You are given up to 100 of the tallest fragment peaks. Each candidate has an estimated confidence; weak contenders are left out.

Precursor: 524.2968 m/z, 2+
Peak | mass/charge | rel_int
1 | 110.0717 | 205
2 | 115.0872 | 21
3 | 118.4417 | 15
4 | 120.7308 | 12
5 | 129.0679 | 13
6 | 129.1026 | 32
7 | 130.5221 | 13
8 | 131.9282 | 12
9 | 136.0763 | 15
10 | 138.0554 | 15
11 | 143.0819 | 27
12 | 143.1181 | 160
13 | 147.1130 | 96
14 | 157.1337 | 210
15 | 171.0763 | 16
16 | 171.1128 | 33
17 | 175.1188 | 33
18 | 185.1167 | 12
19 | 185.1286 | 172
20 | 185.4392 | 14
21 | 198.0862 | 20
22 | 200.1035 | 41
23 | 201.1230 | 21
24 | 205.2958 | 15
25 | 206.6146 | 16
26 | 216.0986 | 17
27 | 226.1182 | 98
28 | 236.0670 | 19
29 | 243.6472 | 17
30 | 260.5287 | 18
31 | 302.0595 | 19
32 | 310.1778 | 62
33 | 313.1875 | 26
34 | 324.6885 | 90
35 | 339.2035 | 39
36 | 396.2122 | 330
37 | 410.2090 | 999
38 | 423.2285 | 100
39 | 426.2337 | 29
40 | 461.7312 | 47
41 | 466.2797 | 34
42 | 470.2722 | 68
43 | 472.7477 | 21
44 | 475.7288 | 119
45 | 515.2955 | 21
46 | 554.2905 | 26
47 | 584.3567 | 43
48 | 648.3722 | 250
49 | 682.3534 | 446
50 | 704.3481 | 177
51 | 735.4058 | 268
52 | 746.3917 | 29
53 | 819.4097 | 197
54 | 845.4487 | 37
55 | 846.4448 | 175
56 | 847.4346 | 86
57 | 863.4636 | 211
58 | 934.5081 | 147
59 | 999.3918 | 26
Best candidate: LAQSPQLYK (confidence 0.99)
PTMs: none
Elemental formula: C48H78N12O14
Mass error: +2.9 ppm
Bonds covered: 6 of 8
Protein: Aspartate--tRNA ligase, cytoplasmic (DARS1, P14868)
Position in protein: 246-254
Observed mass: 1046.579 Da
Order not fixed by the main ion series: P5-L7
Explained peaks:
* 129.1026 = y1-18
* 136.0763 = Imm-Y
* 147.1130 = y1
* 157.1337 = a2
* 185.1286 = b2
* 310.1778 = y2
* 313.1875 = b3
* 324.6885 = y5^2
* 339.2035 = int. PQL
* 423.2285 = y7-18^2
* 426.2337 = int. SPQL
* 515.2955 = p-18^2
* 648.3722 = y5
* 735.4058 = y6
* 845.4487 = y7-18
* 846.4448 = y7-17
* 863.4636 = y7
* 934.5081 = y8

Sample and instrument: Origin (species): Homo sapiens. MS2 fragmentation method: HCD.